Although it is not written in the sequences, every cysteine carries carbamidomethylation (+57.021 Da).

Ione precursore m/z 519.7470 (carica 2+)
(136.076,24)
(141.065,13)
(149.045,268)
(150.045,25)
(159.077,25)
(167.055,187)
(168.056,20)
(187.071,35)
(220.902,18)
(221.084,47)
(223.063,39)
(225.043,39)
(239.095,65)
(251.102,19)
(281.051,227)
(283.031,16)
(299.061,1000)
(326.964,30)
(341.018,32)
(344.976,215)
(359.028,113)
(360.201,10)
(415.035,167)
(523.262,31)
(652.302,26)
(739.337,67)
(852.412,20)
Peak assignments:
* 739.337 = y7
* 187.071 = b2
* 523.262 = y5
* 652.302 = y6
* 159.077 = a2
* 136.076 = Imm-Y
* 852.412 = y8
* 360.201 = y4
First choice: GELSEYGGAR
P(correct): 0.45
Could also be: GEISEYGGAR, 0.45

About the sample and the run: The proteins were cleaved with trypsin. Spectra were acquired on Orbitrap Fusion. The peak lists were processed by MaxQuant, which moves fragments of known charge to their 1+ m/z.